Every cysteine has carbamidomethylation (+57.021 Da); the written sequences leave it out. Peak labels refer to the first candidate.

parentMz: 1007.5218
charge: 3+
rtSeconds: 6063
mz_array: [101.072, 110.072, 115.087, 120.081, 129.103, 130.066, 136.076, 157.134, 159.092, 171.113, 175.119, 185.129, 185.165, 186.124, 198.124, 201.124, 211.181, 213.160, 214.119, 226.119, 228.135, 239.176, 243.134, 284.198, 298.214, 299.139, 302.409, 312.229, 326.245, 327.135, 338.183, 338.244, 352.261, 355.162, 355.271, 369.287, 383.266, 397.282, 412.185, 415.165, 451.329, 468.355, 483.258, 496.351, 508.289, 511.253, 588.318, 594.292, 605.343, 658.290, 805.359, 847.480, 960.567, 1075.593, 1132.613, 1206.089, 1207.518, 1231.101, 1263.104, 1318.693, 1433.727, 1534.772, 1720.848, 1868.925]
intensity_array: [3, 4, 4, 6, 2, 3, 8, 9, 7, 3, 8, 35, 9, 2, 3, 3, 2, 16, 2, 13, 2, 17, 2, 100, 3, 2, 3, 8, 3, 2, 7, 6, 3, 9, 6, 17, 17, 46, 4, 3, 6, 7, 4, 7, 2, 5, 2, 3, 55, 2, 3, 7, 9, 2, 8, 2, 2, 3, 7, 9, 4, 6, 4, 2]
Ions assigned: 175.119 = y1 +R | 338.183 = y2 +Y | 508.289 = y4 +GI | 605.343 = y5 +P | 847.480 = y6 +K[+114.0429] | 960.567 = y7 +L | 1075.593 = y8 +D | 1132.613 = y9 +G | 1318.693 = y10 +W | 1433.727 = y11 +D | 1534.772 = y12 +T | 1720.848 = y13 +W | 1263.104 = y20^2+ | 185.129 = b2 +AL | 284.198 = b3 +V | 397.282 = b4 +L | 496.351 = b5 +V | 588.318 = y5-17 | 1231.101 = y20-64^2+ | 157.134 = a2 | 369.287 = a4 | 468.355 = a5 | 171.113 = int. GI | 185.165 = int. LV-28 | 198.124 = int. PQ-28 | 213.160 = int. LV | 226.119 = int. PQ | 312.229 = int. VLV | 326.245 = int. LVL | 355.162 = int. PQE | 412.185 = int. PQEG | 511.253 = int. PQEGV | 658.290 = int. PQEGVM[+15.9949] | 101.072 = imm(Q) | 120.081 = imm(F) | 136.076 = imm(Y) | 159.092 = imm(W)
Candidate: ALVLVPQEGVM[+15.9949]FWTDWGDLK[+114.0429]PGIYR
Estimated probability: 0.99
Other candidates: none
Monoisotopic mass: 3019.5266 Da; Precursor error: +5.6 ppm; Share of listed intensity explained: 80%; Source protein: Sortilin-related receptor (SORL1, Q92673); Residues: 880-904; Species: Homo sapiens; Precursor neutral mass: 3019.544 Da

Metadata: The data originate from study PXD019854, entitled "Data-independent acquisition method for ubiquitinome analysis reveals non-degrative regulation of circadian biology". Material from Homo sapiens was analysed. Conditions of this sample: strain: U2OS; material: cells; treatment: MG132 (proteasome inhibitor); dose: 10 µM; time: 4 h; medium: DMEM with 10% fetal bovine serum; extract: diGly (K-ε-GG) antibody enrichment; fraction: pool P1. The protease here was trypsin. Fragmentation: HCD; instrument: Q Exactive.